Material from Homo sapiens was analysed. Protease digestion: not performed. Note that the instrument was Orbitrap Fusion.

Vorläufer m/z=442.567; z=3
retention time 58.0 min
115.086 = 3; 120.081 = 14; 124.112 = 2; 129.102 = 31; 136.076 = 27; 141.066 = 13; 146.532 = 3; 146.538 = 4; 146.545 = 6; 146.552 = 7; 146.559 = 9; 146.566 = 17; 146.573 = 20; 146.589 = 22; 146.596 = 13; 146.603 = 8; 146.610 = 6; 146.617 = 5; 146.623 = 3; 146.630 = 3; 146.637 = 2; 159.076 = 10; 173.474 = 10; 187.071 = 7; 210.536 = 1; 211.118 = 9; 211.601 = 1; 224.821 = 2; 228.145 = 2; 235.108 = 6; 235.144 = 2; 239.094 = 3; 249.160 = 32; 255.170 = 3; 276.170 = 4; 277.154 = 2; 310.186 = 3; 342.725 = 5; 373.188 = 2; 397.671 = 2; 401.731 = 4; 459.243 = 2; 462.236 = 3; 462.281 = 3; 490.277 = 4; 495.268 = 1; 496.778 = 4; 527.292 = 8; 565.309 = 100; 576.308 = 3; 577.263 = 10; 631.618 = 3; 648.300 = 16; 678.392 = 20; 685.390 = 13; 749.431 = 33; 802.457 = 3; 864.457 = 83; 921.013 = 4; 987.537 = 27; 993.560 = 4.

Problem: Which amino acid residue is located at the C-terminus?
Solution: G, that is, glycine.

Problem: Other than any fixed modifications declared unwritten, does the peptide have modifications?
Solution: No modifications to list.

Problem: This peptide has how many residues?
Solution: Residues: 12.

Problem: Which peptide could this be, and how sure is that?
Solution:
* ADFKDALARVYG, probability 99%

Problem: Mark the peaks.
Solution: 120.081 is imm. F, 136.076 is imm. Y, 159.076 is a2, 187.071 is b2, 228.145 is internal AR, 276.170 is internal FK, 462.236 is b4, 490.277 is internal ARVY, 496.778 is y9²⁺, 565.309 is y5, 577.263 is b5, 648.300 is b6, 678.392 is y6, 749.431 is y7, 864.457 is y8

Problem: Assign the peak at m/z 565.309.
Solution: The ion at m/z 565.309 is y5, corresponding to the last 5 residues (ARVYG), charge 1+.

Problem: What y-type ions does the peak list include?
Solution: y5, y6, y7, y8 and y9.

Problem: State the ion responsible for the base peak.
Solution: m/z 565.309 is due to y5, that is, the last 5 residues (ARVYG), charge 1+.